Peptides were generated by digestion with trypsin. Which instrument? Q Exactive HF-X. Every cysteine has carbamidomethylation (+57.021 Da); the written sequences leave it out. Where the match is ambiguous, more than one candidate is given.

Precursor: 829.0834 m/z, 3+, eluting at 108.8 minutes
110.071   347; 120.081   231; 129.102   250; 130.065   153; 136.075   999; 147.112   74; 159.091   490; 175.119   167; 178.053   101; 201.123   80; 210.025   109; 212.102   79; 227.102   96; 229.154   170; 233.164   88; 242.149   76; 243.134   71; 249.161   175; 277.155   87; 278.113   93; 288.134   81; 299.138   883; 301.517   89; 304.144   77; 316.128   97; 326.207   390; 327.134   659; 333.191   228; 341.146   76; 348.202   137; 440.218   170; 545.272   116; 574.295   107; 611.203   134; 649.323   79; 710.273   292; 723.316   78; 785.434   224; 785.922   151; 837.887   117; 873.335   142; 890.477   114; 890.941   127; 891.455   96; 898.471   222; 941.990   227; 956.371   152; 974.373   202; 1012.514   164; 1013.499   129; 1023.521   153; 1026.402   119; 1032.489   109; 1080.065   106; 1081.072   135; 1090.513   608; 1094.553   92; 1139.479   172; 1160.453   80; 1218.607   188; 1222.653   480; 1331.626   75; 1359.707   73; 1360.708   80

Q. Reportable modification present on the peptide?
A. No modification to report.

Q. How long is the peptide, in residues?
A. Length: 20 residues.

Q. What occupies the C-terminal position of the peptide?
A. Lysine, symbol K.

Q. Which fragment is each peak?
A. y1 147.11 | y2 333.19 | y4 545.27 | y8 1012.51 | y10 1222.65 | y11 1359.71 | y13²⁺ 785.43 | y15²⁺ 898.47 | y16²⁺ 941.99 | y17²⁺ 1023.52 | y18²⁺ 1080.07 | b2 327.13 | b3 440.22 | y1-H2O 129.10 | a2 299.14 | internal PE 227.10 | internal YL-CO 249.16 | internal YL 277.16 | internal PIH 348.20 | internal PEPIH 574.30 | imm H 110.07 | imm Y 136.08 | imm W 159.09 | y11 13C 1360.71

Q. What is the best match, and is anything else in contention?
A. YYLYSPEPIHPLPDRVPDWK
Conf.: 90%
Other candidates: none

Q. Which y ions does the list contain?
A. y1, y2, y4, y8, y10, y11, y13, y15, y16, y17 and y18.

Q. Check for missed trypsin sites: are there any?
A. 1, located after R15.

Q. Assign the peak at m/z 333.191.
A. That peak, m/z 333.191, is y2: the last 2 residues (WK), charge 1+.